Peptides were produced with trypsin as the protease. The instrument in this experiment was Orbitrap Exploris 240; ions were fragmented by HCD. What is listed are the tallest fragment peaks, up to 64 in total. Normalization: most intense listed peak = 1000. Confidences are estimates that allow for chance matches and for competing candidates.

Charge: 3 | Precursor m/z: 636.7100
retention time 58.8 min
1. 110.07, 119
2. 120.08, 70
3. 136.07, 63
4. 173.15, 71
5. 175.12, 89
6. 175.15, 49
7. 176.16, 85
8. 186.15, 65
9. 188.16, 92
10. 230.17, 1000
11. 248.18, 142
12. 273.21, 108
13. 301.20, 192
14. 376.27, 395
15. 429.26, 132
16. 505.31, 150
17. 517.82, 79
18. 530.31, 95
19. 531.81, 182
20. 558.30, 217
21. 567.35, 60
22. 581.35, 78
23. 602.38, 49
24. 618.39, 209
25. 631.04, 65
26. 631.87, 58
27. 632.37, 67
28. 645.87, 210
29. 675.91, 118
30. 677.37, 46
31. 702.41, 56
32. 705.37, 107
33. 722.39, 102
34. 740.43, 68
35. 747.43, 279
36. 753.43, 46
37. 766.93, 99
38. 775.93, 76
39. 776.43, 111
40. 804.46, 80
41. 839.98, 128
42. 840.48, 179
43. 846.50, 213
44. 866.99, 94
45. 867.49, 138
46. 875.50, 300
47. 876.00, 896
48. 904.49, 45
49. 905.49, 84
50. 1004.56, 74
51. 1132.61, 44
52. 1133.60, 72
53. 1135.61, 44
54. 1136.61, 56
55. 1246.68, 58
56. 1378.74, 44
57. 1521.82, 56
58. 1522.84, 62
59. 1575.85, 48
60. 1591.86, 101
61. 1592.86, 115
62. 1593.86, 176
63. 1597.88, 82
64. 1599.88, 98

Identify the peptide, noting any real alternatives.
(tmt)-AQEFK(tmt)VELEK(tmt)
Conf.: 99%

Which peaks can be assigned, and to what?
immonium F at 120.08 | tag ion at 230.17 | a1 at 273.21 | b1 at 301.20 | y1 at 376.27 | b2 at 429.26 | y2 at 505.31 | a3 at 530.31 | b5²⁺ at 531.81 | b3 at 558.30 | b6²⁺ at 581.35 | y6²⁺ at 602.38 | y3 at 618.39 | p-NH3³⁺ at 631.04 | b7²⁺ at 645.87 | y7²⁺ at 675.91 | a4 at 677.37 | b8²⁺ at 702.41 | b4 at 705.37 | y8²⁺ at 740.43 | y4 at 747.43 | b9²⁺ at 766.93 | y9²⁺ at 804.46 | y5 at 846.50

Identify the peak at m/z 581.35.
m/z 581.35 is due to b6²⁺, that is, the first 6 residues (AQEFKV), charge 2+.

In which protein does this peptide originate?
Proline-rich protein 12 (Prr12, E9PYL2), residues 1954 to 1963.

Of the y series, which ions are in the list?
y1, y2, y3, y4, y5, y6, y7, y8 and y9.